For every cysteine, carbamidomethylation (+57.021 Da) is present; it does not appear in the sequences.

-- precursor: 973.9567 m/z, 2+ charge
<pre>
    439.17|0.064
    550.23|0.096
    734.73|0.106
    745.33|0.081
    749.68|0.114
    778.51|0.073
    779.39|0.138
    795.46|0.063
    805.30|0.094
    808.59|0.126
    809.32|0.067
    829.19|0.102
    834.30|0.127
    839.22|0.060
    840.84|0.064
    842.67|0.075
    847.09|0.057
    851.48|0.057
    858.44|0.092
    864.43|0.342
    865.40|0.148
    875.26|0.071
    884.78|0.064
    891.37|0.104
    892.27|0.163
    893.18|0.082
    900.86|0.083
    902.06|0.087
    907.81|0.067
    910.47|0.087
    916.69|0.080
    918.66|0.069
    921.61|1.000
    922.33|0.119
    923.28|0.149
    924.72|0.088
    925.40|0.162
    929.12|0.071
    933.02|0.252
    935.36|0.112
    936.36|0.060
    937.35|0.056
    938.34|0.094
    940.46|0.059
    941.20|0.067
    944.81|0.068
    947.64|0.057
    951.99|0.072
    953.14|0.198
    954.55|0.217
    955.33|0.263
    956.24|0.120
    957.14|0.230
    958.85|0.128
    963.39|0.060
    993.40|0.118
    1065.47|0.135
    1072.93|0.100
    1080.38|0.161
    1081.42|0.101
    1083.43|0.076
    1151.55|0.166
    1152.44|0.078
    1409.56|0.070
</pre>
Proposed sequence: PLLDVEEASEPSDSTTEK
Est. probability: 0.90
Alternatives: none found
PTMs: none | Elemental formula: C81H131N19O36 | Precursor error: -0.8 ppm | Backbone bonds with an ion: 7 of 17 | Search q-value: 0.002 | Order not shown by the fragments: L2-D4, P11-K18
Peak annotations: 439.17: b4 | 778.51: b7-H2O | 864.43: y8 | 865.40: y8 iso1 | 925.40: y17^2 | 954.55: b9 | 993.40: y9 | 1065.47: b10-H2O | 1080.38: y10 | 1081.42: y10 iso1 | 1083.43: b10 | 1151.55: y11 | 1152.44: y11 iso1 | 1409.56: y13

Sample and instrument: Proteins were cut into peptides with trypsin. Frag. method: CID. MS2 resolution: low (0.5 m/z tolerance).